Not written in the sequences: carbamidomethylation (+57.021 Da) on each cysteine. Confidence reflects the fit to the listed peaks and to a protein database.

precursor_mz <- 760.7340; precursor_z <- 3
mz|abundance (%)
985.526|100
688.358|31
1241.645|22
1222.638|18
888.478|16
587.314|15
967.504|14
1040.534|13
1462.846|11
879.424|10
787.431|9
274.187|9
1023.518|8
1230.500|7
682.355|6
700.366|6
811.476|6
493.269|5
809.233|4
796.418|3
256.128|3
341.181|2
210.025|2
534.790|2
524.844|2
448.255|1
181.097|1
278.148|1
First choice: AYGPPTLPTAAPGTPTVTPTDVR - 0.90
PTMs: none
Elemental formula: C102H162N26O33
Calculated monoisotopic mass: 2279.1798 Da
Matched intensity: 72%
Backbone bonds with an ion: 8 of 22
Source protein: non-specific serine/threonine protein kinase (pknA, A0AAI8ZFG5)
Protein's organism: Clavibacter nebraskensis
Neutral mass: 2279.180 Da
Cleavage: one end was not made by the enzyme
Ions assigned: {"274.187": "y(2) +VR", "587.314": "y(5) +PTD", "688.358": "y(6) +T", "787.431": "y(7) +V", "888.478": "y(8) +T", "985.526": "y(9) +P", "493.269": "y(9) 2+", "700.366": "b(7)", "1040.534": "b(11)", "534.790": "y(10)-H2O 2+", "1222.638": "y(12)-H2O", "682.355": "b(7)-H2O", "256.128": "int PGT", "341.181": "int PTAA"}

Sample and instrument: Species: Clavibacter nebraskensis NCPPB 2581. The protease here was trypsin. These spectra were measured on Q Exactive.